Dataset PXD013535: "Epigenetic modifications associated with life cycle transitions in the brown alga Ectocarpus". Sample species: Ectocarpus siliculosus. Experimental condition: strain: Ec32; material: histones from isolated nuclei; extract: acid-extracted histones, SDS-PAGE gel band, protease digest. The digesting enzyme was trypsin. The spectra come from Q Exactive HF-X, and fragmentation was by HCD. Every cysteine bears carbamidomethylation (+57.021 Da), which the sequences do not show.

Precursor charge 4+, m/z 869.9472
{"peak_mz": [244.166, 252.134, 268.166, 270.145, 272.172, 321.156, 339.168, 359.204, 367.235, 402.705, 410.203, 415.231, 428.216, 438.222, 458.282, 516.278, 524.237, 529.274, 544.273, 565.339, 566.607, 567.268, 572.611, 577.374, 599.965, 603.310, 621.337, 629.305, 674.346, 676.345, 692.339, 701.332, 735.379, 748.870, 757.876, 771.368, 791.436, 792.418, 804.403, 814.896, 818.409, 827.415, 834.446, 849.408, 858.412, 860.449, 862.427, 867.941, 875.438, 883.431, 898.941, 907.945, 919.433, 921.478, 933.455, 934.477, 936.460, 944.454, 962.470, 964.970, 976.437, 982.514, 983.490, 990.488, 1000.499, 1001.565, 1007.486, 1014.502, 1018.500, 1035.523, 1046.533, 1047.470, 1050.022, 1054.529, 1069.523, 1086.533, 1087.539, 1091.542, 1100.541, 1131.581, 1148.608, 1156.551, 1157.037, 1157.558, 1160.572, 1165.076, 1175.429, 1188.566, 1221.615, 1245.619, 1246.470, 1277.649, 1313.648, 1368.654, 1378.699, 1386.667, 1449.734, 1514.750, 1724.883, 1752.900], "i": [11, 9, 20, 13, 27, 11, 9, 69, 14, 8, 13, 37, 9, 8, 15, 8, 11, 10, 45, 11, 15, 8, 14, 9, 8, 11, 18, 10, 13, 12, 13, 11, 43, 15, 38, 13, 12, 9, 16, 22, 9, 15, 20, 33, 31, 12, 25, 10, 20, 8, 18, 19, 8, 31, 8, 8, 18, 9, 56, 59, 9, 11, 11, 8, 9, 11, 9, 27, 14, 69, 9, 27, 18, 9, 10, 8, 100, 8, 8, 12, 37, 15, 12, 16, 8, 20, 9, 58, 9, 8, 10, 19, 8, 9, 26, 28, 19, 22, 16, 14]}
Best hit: RVSDAFQASPEPTPVAVPIPATSAPQSTASTPGNK (secure, 99%)
Calculated mass: 3475.7583 Da; Share of listed intensity explained: 42%; Protein: Polymer-forming cytoskeletal protein (Esi_0172_0013, D7FMX5); Location: 33-67; Species: Ectocarpus siliculosus; Measured neutral mass: 3475.760 Da
Peak annotations: 252.134: int(PAT-18), 268.166: int(PVA), 270.145: int(PAT), 367.235: int(PVAV), 402.705: b7^2, 415.231: y4, 428.216: int(PATSA), 438.222: b8^2, 516.278: y5, 529.274: b5, 544.273: y11^2, 565.339: int(PTPVAV), 577.374: int(PVAVPI), 603.310: y6, 674.346: y7, 676.345: b6, 748.870: y16-18^2, 757.876: y16^2, 804.403: b7, 818.409: b16-18^2, 827.415: b16^2, 858.412: b8-17, 862.427: y9, 867.941: b17-18^2, 875.438: b8, 934.477: a9, 944.454: b9-18, 962.470: b9, 990.488: y10, 1069.523: y11-18, 1087.539: y11, 1160.572: a11, 1188.566: b11, 1245.619: y13, 1368.654: b13-18, 1386.667: b13, 1514.750: y16, 1724.883: y18, 1752.900: b17